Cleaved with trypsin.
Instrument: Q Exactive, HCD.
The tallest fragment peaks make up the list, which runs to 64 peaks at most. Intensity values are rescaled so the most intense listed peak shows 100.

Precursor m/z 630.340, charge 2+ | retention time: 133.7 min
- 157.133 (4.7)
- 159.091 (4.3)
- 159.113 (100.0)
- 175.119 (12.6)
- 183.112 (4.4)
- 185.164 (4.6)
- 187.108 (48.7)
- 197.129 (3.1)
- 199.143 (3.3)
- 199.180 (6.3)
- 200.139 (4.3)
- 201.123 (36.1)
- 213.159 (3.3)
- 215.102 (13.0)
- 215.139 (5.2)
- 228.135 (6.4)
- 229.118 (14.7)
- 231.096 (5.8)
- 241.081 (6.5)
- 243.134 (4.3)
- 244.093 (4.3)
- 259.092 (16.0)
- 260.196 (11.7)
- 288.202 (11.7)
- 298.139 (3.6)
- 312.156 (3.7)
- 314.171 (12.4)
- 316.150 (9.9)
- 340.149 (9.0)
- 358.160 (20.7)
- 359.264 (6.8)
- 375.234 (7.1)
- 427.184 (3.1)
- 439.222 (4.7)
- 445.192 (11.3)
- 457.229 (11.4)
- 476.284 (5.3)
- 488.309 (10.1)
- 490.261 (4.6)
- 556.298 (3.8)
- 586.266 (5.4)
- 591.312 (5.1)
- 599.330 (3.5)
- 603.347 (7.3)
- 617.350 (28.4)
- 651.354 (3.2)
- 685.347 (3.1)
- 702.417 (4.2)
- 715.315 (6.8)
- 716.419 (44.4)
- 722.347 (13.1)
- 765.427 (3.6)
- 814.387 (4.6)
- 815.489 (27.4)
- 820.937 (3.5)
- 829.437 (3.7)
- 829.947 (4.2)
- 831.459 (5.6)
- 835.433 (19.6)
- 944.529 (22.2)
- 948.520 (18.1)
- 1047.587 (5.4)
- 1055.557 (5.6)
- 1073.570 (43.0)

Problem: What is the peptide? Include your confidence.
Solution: SVEEVVEEVLK
Reliability: 99%
Lower-ranked matches: none

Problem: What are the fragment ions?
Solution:
260.196 → y2 +LK
359.264 → y3 +V
488.309 → y4 +E
617.350 → y5 +E
716.419 → y6 +V
815.489 → y7 +V
944.529 → y8 +E
1073.570 → y9 +E
187.108 → b2 +SV
316.150 → b3 +E
445.192 → b4 +E
1055.557 → y9-H2O
298.139 → b3-H2O
427.184 → b4-H2O
159.113 → a2
185.164 → internal VL-CO
199.143 → internal VV
213.159 → internal VL
231.096 → internal EE-CO
241.081 → internal EE-H2O
259.092 → internal EE
457.229 → internal VEEV
Another precursor seems to contribute: DLENLNLDKEVLDSIR/3 at m/z 629.33, with y1 175.119, b2 229.118, y2 288.202, b3 358.160, y3 375.234, y4 490.261, y5 603.347, y6 702.417, y7 831.459